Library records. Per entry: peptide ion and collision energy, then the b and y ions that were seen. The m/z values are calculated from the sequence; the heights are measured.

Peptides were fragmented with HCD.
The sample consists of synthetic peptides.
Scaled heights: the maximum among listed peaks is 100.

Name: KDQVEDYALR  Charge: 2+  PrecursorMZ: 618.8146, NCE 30
(175.1190, 39)[y(1)] (244.1292, 39)[b(2)] (288.2030, 7)[y(2)] (359.2401, 14)[y(3)] (372.1878, 18)[b(3)] (471.2562, 14)[b(4)]
(522.3035, 86)[y(4)] (600.2988, 7)[b(5)] (637.3304, 39)[y(5)] (715.3257, 21)[b(6)] (766.3730, 86)[y(6)] (865.4414, 57)[y(7)]
(949.4261, 7)[b(8)] (993.5000, 50)[y(8)] (1108.5270, 100)[y(9)]

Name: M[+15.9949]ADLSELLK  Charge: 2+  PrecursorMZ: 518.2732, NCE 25
(147.1128, 25)[y(1)] (219.0798, 53)[b(2)] (260.1969, 14)[y(2)] (334.1067, 25)[b(3)] (373.2809, 11)[y(3)] (447.1908, 11)[b(4)]
(502.3235, 11)[y(4)] (589.3555, 47)[y(5)] (663.2654, 3)[b(6)] (702.4396, 36)[y(6)] (776.3495, 6)[b(7)] (817.4666, 100)[y(7)]
(888.5037, 31)[y(8)]

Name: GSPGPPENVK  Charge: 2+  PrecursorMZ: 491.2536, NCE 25
(145.0608, 1)[b(2)] (299.1350, 2)[b(4)] (342.1898, 7)[y(6)++] (419.2269, 100)[y(8)++] (586.3195, 1)[y(5)] (683.3723, 7)[y(6)]
(740.3937, 6)[y(7)] (837.4465, 3)[y(8)]

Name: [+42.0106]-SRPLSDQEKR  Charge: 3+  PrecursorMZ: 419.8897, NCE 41
(175.1190, 100)[y(1)] (286.1510, 100)[b(2)] (292.1635, 2)[b(5)++] (303.2139, 35)[y(2)] (381.6907, 1)[y(6)++] (383.2037, 22)[b(3)]
(432.2565, 22)[y(3)] (486.7591, 5)[y(8)++] (496.2878, 32)[b(4)] (560.3151, 14)[y(4)] (583.3198, 11)[b(5)] (675.3420, 8)[y(5)]
(698.3468, 25)[b(6)] (762.3741, 8)[y(6)] (875.4581, 1)[y(7)] (972.5109, 2)[y(8)]

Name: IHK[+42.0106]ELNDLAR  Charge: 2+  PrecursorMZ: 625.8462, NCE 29
(175.1190, 5)[y(1)] (246.1561, 1)[y(2)] (251.1503, 46)[b(2)] (359.2401, 9)[y(3)] (421.2558, 19)[b(3)] (446.7298, 1)[b(7)++]
(474.2671, 1)[y(4)] (500.7747, 2)[y(8)++] (550.2984, 5)[b(4)] (569.3042, 100)[y(9)++] (588.3100, 5)[y(5)] (663.3824, 1)[b(5)]
(701.3940, 13)[y(6)] (830.4366, 31)[y(7)] (892.4523, 4)[b(7)] (1000.5422, 85)[y(8)]

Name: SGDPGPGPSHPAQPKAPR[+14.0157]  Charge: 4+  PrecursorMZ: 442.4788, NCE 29
(145.0608, 33)[b(2)] (189.1346, 2)[y(1)] (260.0877, 37)[b(3)] (286.1874, 4)[y(2)] (291.6897, 14)[y(5)++] (293.5117, 5)[y(8)+++]
(339.1980, 6)[y(9)+++] (355.7190, 1)[y(6)++] (357.2245, 10)[y(3)] (391.2376, 1)[y(7)++] (400.5596, 20)[y(11)+++] (419.5668, 18)[y(12)+++]
(439.7640, 67)[y(8)++] (451.9177, 100)[y(13)+++] (470.9249, 67)[y(14)+++] (485.3195, 4)[y(4)] (503.2758, 77)[y(15)+++] (508.2934, 7)[y(9)++]
(551.8094, 5)[y(10)++] (582.3722, 41)[y(5)] (600.3358, 26)[y(11)++] (628.8466, 39)[y(12)++] (677.3729, 37)[y(13)++] (705.8837, 40)[y(14)++]
(710.4308, 5)[y(6)] (754.4100, 2)[y(15)++] (781.4679, 2)[y(7)] (878.5207, 20)[y(8)]

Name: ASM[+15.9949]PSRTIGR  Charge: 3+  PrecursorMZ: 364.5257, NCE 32
(159.0764, 6)[b(2)] (175.1190, 10)[y(1)] (232.1404, 6)[y(2)] (301.6903, 2)[y(5)++] (345.2063, 6)[y(6)++] (393.7327, 100)[y(7)++]
(446.2722, 10)[y(4)] (467.2504, 8)[y(8)++] (510.7664, 6)[y(9)++]

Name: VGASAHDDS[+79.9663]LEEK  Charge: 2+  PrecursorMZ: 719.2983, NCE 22
(147.1128, 56)[y(1)] (276.1554, 93)[y(2)] (386.2034, 29)[b(5)] (405.1980, 36)[y(3)] (518.2820, 41)[y(4)] (523.2623, 62)[b(6)]
(526.7003, 18)[y(8)++] (605.7348, 39)[y(10)++] (638.2892, 46)[b(7)] (641.2534, 44)[y(11)++] (669.7641, 89)[y(12)++] (685.2804, 33)[y(5)]
(753.3162, 57)[b(8)] (800.3074, 21)[y(6)] (915.3343, 54)[y(7)] (1052.3932, 100)[y(8)] (1123.4303, 23)[y(9)] (1162.4413, 81)[b(11)]
(1291.4838, 61)[b(12)]

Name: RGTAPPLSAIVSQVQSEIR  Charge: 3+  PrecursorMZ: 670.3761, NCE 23
(175.1190, 13)[y(1)] (288.2030, 11)[y(2)] (290.6637, 5)[b(6)++] (347.2057, 3)[b(7)++] (386.2146, 7)[b(4)] (390.7218, 7)[b(8)++]
(426.2403, 37)[b(9)++] (430.2352, 3)[y(7)++] (473.7513, 9)[y(8)++] (482.7823, 100)[b(10)++] (504.2776, 30)[y(4)] (523.2855, 13)[y(9)++]
(532.3166, 69)[b(11)++] (575.8326, 23)[b(12)++] (579.8275, 4)[y(10)++] (580.3202, 3)[b(6)] (632.3362, 58)[y(5)] (639.8619, 13)[b(13)++]
(689.3961, 36)[b(14)++] (693.4042, 7)[b(7)] (731.4046, 49)[y(6)] (753.4254, 9)[b(15)++] (780.4363, 7)[b(8)] (796.9414, 7)[b(16)++]
(812.4568, 2)[y(15)++] (851.4734, 57)[b(9)] (859.4632, 27)[y(7)] (861.4626, 8)[b(17)++] (918.0047, 4)[b(18)++] (946.4952, 84)[y(8)]
(964.5574, 34)[b(10)] (1045.5636, 42)[y(9)] (1063.6259, 15)[b(11)] (1150.6578, 3)[b(12)] (1158.6477, 5)[y(10)] (1278.7164, 2)[b(13)]
(1316.7168, 2)[y(12)] (1377.7849, 1)[b(14)]

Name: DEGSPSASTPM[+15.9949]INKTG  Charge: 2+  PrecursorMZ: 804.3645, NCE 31
(177.0870, 4)[y(2)] (245.0768, 62)[b(2)] (302.0983, 64)[b(3)] (305.1819, 16)[y(3)] (389.1303, 40)[b(4)] (419.2249, 25)[y(4)]
(486.1831, 2)[b(5)] (532.3090, 9)[y(5)] (610.3030, 100)[y(12)++] (644.2522, 8)[b(7)] (653.8190, 7)[y(13)++] (731.2842, 3)[b(8)]
(776.3971, 81)[y(7)] (832.3319, 8)[b(9)] (877.4448, 16)[y(8)] (964.4768, 35)[y(9)] (1035.5139, 15)[y(10)] (1122.5459, 17)[y(11)]
(1219.5988, 87)[y(12)] (1306.6307, 4)[y(13)] (1363.6522, 5)[y(14)]

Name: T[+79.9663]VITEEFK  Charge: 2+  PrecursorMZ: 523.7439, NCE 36
(147.1128, 20)[y(1)] (294.1812, 40)[y(2)] (423.2238, 13)[y(3)] (552.2664, 21)[y(4)] (653.3141, 94)[y(5)] (766.3981, 100)[y(6)]
(865.4666, 29)[y(7)]

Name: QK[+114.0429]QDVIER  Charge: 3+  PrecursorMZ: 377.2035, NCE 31
(175.1190, 44)[y(1)] (209.1264, 4)[y(3)++] (304.1616, 47)[y(2)] (371.2037, 7)[b(2)] (417.2456, 100)[y(3)] (516.3140, 13)[y(4)]
(614.2892, 4)[b(4)] (631.3409, 16)[y(5)] (759.3995, 8)[y(6)]

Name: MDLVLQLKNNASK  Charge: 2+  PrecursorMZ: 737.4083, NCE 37
(147.1128, 8)[y(1)] (234.1448, 16)[y(2)] (247.0747, 95)[b(2)] (305.1819, 5)[y(3)] (360.1588, 100)[b(3)] (419.2249, 11)[y(4)]
(459.2272, 15)[b(4)] (508.2984, 6)[y(9)++] (533.2678, 31)[y(5)] (557.8326, 2)[y(10)++] (572.3112, 4)[b(5)] (661.3628, 30)[y(6)]
(700.3698, 2)[b(6)] (774.4468, 32)[y(7)] (813.4539, 1)[b(7)] (902.5054, 22)[y(8)] (1015.5895, 42)[y(9)] (1114.6578, 7)[y(10)]
(1227.7419, 2)[y(11)]

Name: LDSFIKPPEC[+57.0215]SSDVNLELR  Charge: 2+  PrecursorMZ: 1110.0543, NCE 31
(175.1190, 5)[y(1)] (229.1183, 7)[b(2)] (288.2030, 7)[y(2)] (316.1503, 18)[b(3)] (463.2187, 30)[b(4)] (576.3028, 10)[b(5)]
(644.3726, 2)[y(5)] (704.3978, 1)[b(6)] (709.8326, 4)[y(12)++] (743.4410, 12)[y(6)] (758.3590, 41)[y(13)++] (801.4505, 4)[b(7)]
(822.4065, 15)[y(14)++] (945.5000, 2)[y(8)] (995.9988, 4)[y(17)++] (1032.5320, 2)[y(9)] (1192.5626, 5)[y(10)] (1321.6052, 3)[y(11)]
(1418.6581, 12)[y(12)] (1515.7108, 100)[y(13)] (1643.8058, 7)[y(14)] (1756.8898, 1)[y(15)]